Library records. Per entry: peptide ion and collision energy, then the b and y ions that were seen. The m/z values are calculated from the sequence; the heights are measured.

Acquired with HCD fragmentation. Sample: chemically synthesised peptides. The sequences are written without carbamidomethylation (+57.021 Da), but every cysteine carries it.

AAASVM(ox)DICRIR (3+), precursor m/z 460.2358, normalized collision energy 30
143.081 -- 458 (b2)
175.119 -- 139 (y1)
214.119 -- 42 (b3)
288.203 -- 42 (y2)
359.213 -- 264 (y5^2)
416.727 -- 56 (y6^2)
490.244 -- 167 (y7^2)
539.778 -- 194 (y8^2)
583.294 -- 556 (y9^2)
618.813 -- 1000 (y10^2)
654.332 -- 236 (y11^2)
717.419 -- 28 (y5)

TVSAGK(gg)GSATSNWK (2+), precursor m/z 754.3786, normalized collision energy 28
147.113 -- 80 (y1)
201.123 -- 310 (b2)
288.155 -- 120 (b3)
333.192 -- 150 (y2)
447.235 -- 50 (y3)
534.267 -- 150 (y4)
546.775 -- 100 (y9^2)
575.286 -- 240 (y10^2)
610.805 -- 240 (y11^2)
635.315 -- 140 (y5)
654.321 -- 1000 (y12^2)
658.352 -- 140 (b6)
703.855 -- 70 (y13^2)
706.352 -- 150 (y6)
715.373 -- 40 (b7)
793.384 -- 180 (y7)
850.405 -- 850 (y8)
1092.543 -- 110 (y9)
1149.565 -- 490 (y10)
1175.565 -- 70 (b12)
1220.602 -- 150 (y11)
1307.634 -- 360 (y12)

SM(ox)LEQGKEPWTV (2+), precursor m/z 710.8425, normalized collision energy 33
118.086 -- 50 (y1)
219.134 -- 380 (y2)
235.075 -- 1000 (b2)
348.159 -- 340 (b3)
405.213 -- 60 (y3)
477.201 -- 140 (b4)
502.266 -- 280 (y4)
508.740 -- 50 (b9^2)
601.779 -- 20 (b10^2)
605.260 -- 40 (b5)
631.309 -- 40 (y5)
652.303 -- 30 (b11^2)
662.281 -- 30 (b6)
667.326 -- 70 (y11^2)
759.404 -- 40 (y6)
790.376 -- 30 (b7)
816.425 -- 180 (y7)
919.419 -- 270 (b8)
944.484 -- 70 (y8)
1016.472 -- 50 (b9)
1073.526 -- 100 (y9)
1186.610 -- 100 (y10)
1202.551 -- 70 (b10)

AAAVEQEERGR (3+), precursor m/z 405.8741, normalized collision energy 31
143.081 -- 150 (b2)
175.119 -- 60 (y1)
194.624 -- 10 (y3^2)
214.119 -- 40 (b3)
232.140 -- 20 (y2)
259.146 -- 30 (y4^2)
387.696 -- 100 (y6^2)
452.218 -- 310 (y7^2)
501.752 -- 380 (y8^2)
517.284 -- 20 (y4)
537.270 -- 1000 (y9^2)
572.789 -- 260 (y10^2)

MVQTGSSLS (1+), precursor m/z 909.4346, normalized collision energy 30
219.134 -- 100 (y2)
231.116 -- 390 (b2)
306.166 -- 50 (y3)
359.175 -- 1000 (b3)
393.198 -- 40 (y4)
450.219 -- 60 (y5)
460.222 -- 480 (b4)
517.244 -- 260 (b5)
551.267 -- 390 (y6)
604.276 -- 160 (b6)
679.326 -- 240 (y7)
691.308 -- 110 (b7)
804.392 -- 50 (b8)

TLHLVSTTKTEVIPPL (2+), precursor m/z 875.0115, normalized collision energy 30
229.155 -- 290 (y2)
326.207 -- 1000 (y3)
352.198 -- 130 (b3)
439.292 -- 20 (y4)
465.282 -- 100 (b4)
564.350 -- 90 (b5)
606.335 -- 30 (b11^2)
651.382 -- 30 (b6)
655.869 -- 30 (b12^2)
712.411 -- 10 (b13^2)
760.938 -- 10 (b14^2)
853.478 -- 20 (b8)
981.573 -- 20 (b9)
1211.663 -- 30 (b11)
1310.731 -- 90 (b12)
1423.816 -- 200 (b13)

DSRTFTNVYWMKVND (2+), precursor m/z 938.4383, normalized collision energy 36
248.088 -- 150 (y2)
347.156 -- 60 (y3)
359.167 -- 110 (b3)
411.691 -- 70 (b7^2)
460.215 -- 40 (b4)
461.225 -- 150 (b8^2)
475.251 -- 300 (y4)
542.757 -- 40 (b9^2)
606.292 -- 100 (y5)
607.283 -- 60 (b5)
635.796 -- 170 (b10^2)
765.364 -- 20 (b12^2)
792.371 -- 30 (y6)
814.898 -- 310 (b13^2)
822.374 -- 440 (b7)
871.920 -- 50 (b14^2)
921.442 -- 670 (b8)
1084.506 -- 1000 (b9)
1270.585 -- 320 (b10)
1401.626 -- 180 (b11)

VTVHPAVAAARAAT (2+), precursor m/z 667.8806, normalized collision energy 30
120.066 -- 30 (y1)
201.123 -- 30 (b2)
437.251 -- 330 (b4)
449.759 -- 60 (y10^2)
518.288 -- 220 (y11^2)
537.314 -- 10 (b11^2)
560.315 -- 30 (y6)
567.823 -- 40 (y12^2)
572.833 -- 20 (b12^2)
605.341 -- 20 (b6)
608.352 -- 40 (b13^2)
618.346 -- 50 (y13^2)
631.352 -- 60 (y7)
704.409 -- 20 (b7)
730.421 -- 50 (y8)
775.446 -- 10 (b8)
801.458 -- 90 (y9)
898.510 -- 1000 (y10)
1035.569 -- 70 (y11)
1134.638 -- 10 (y12)

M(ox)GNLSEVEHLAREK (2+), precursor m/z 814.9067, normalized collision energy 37
147.113 -- 120 (y1)
205.064 -- 760 (b2)
276.155 -- 50 (y2)
319.107 -- 590 (b3)
432.191 -- 120 (b4)
432.257 -- 140 (y3)
503.294 -- 300 (y4)
599.315 -- 130 (y10^2)
616.378 -- 240 (y5)
712.878 -- 50 (y12^2)
741.389 -- 90 (y13^2)
753.437 -- 620 (y6)
882.479 -- 530 (y7)
981.548 -- 570 (y8)
1110.590 -- 410 (y9)
1197.622 -- 1000 (y10)
1310.706 -- 200 (y11)

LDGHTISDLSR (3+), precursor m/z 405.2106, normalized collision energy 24
175.119 -- 20 (y1)
229.118 -- 40 (b2)
262.151 -- 80 (y2)
262.627 -- 20 (b5^2)
289.151 -- 10 (y5^2)
375.235 -- 160 (y3)
420.198 -- 10 (b8^2)
423.199 -- 20 (b4)
464.746 -- 110 (y8^2)
490.262 -- 110 (y4)
493.257 -- 150 (y9^2)
524.246 -- 100 (b5)
550.770 -- 1000 (y10^2)
577.294 -- 360 (y5)
637.330 -- 20 (b6)
690.378 -- 130 (y6)
791.426 -- 180 (y7)
839.389 -- 30 (b8)